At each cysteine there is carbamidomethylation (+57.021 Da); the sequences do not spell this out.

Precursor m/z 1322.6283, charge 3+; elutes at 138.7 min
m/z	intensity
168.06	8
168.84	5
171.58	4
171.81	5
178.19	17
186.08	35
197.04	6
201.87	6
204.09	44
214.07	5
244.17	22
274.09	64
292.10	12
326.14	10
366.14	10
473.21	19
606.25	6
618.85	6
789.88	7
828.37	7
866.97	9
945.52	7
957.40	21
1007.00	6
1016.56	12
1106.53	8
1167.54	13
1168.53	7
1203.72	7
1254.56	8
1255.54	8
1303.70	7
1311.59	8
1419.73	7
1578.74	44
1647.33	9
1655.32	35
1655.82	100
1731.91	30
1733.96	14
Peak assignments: no ion series assigned
Candidate sequences: unassigned
Measured neutral mass: 3964.863 Da

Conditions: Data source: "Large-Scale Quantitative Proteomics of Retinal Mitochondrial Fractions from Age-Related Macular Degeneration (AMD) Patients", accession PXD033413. Sample organism: Homo sapiens. Sample details: material: retinal pigment epithelium, organelle-enriched fraction; clinical group: early AMD (Minnesota Grading System stage 2). The protein sample was treated with trypsin for digestion. The data come from Orbitrap Fusion Lumos.